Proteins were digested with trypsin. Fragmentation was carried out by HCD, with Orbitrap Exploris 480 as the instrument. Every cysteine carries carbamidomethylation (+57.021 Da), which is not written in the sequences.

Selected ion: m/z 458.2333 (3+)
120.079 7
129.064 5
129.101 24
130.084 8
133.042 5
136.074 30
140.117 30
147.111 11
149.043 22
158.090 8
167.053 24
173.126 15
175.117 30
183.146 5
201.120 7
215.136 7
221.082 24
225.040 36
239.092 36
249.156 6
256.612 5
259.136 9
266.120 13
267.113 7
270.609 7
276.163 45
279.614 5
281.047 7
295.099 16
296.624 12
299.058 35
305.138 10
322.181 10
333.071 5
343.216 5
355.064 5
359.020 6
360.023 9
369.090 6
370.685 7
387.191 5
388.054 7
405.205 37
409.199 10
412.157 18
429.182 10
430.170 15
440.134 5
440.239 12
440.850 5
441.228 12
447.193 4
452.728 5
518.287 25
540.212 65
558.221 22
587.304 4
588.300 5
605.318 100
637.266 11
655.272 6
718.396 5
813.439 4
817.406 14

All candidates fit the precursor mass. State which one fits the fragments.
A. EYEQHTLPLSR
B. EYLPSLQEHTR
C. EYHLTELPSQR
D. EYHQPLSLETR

Choice D, EYHQPLSLETR. Counting the matched b and y ions gives 1 for A, 2 for B, 2 for C and 10 for D.

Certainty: 0.99
Interpreted peaks:
- 605.318: y5
- 540.212: b4-H2O
- 276.163: y2
- 405.205: y3
- 136.074: immonium Y
- 175.117: y1
- 518.287: y4
- 558.221: b4
- 412.157: b3-H2O
- 173.126: LS-CO internal
- 430.170: b3
- 266.120: HQ internal
- 637.266: b5-H2O
- 429.182: YHQ internal
- 259.136: y2-NH3
- 158.090: y1-NH3
- 270.609: b4-H2O 2+
- 201.120: LS internal
- 655.272: b5
- 718.396: y6
- 279.614: b4 2+
- 387.191: y3-H2O
- 588.300: y5-NH3
- 587.304: y5-H2O